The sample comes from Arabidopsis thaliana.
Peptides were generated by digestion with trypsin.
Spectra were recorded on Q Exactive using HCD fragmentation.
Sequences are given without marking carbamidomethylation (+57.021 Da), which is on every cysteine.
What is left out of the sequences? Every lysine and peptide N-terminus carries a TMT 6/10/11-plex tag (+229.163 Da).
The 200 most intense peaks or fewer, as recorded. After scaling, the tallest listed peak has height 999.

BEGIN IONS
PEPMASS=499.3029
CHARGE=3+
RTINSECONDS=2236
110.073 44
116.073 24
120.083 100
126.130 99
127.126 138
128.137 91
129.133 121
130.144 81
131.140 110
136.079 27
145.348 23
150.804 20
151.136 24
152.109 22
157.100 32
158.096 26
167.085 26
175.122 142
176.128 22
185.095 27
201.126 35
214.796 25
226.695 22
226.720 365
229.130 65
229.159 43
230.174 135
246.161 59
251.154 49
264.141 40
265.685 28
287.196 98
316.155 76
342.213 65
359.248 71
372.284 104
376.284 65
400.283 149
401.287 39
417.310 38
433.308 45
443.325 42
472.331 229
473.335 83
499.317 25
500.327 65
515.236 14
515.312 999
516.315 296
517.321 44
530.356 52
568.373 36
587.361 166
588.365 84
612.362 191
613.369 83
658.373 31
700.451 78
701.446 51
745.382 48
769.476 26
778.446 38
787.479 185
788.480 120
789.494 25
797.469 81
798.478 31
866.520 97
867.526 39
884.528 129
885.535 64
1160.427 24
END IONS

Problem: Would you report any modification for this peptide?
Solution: No reportable modification.

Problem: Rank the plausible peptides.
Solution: GIDPPSLDLLAR
Estimated probability: 99%

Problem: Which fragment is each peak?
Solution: reporter ion = 126.13; reporter ion = 127.13; reporter ion = 128.14; reporter ion = 129.13; reporter ion = 130.14; reporter ion = 131.14; internal PS-CO = 157.10; y1-NH3 = 158.10; internal PS-H2O = 167.09; y1 = 175.12; y1 M+1 = 176.13; internal PS = 185.10; internal SL = 201.13; y2-NH3 = 229.13; whole tag = 230.17; y2 = 246.16; b1 = 287.20; internal SLD = 316.16; internal LDL = 342.21; y3 = 359.25; a2 = 372.28; b2 = 400.28; b2 M+1 = 401.29; y4 = 472.33; y4 M+1 = 473.34; b3 = 515.31; b3 M+1 = 516.32; b3 M+2 = 517.32; y5 = 587.36; y5 M+1 = 588.37; b4 = 612.36; b4 M+1 = 613.37; y6 = 700.45; y6 M+1 = 701.45; y7-H2O = 769.48; b6-H2O = 778.45; y7 = 787.48; y7 M+1 = 788.48; y7 M+2 = 789.49; y8-H2O = 866.52; y8-H2O M+1 = 867.53; y8 = 884.53; y8 M+1 = 885.54

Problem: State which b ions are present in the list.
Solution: b1, b2, b3 and b4.

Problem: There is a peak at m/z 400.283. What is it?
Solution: m/z 400.283 is identified as b2, representing the first 2 residues (GI), charge 1+.